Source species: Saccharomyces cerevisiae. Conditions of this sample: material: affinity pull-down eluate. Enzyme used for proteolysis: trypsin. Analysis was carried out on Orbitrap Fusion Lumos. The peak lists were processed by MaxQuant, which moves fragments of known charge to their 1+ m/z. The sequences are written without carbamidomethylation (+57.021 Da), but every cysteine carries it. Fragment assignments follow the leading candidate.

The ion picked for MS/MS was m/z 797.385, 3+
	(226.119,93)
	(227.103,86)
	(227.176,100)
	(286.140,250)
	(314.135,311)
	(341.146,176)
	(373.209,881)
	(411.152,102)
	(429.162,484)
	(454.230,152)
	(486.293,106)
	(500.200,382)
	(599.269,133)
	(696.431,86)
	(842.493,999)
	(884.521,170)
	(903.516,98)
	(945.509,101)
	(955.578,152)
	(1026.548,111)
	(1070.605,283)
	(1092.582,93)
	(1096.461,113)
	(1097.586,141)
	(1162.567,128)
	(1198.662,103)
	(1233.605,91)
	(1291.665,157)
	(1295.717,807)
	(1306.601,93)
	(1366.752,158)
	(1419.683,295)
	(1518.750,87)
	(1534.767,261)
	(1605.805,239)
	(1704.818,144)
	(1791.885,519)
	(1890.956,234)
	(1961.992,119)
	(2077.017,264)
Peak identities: 373.209 y(3) +PEK; 486.293 y(4) +L; 696.431 y(6) +PL; 1026.548 y(9) +SEN; 1097.586 y(10) +A; 1291.665 y(12) +GH; 1534.767 y(14) +GW; 1605.805 y(15) +A; 1791.885 y(16) +W; 1890.956 y(17) +V; 1961.992 y(18) +A; 2077.017 y(19) +D; 314.135 b(3) +[Formyl]-ADV; 429.162 b(4) +D; 500.200 b(5) +A; 599.269 b(6) +V; 411.152 b(4)-H2O; 286.140 a(3); 227.103 int PE; 227.176 int LL; 341.146 int ENP; 454.230 int ENPL
Likeliest peptide: [Formyl]-ADVDAVWAGWGHASENPLLPEK [85%]
Mods: formylation on the N-terminus
Chemical formula: C108H156N28O34
Monoisotopic mass: 2389.1339 Da
Bonds covered: 12 of 21
Protein: Acetyl-CoA carboxylase (ACC1, Q00955)
Precursor neutral mass: 2389.133 Da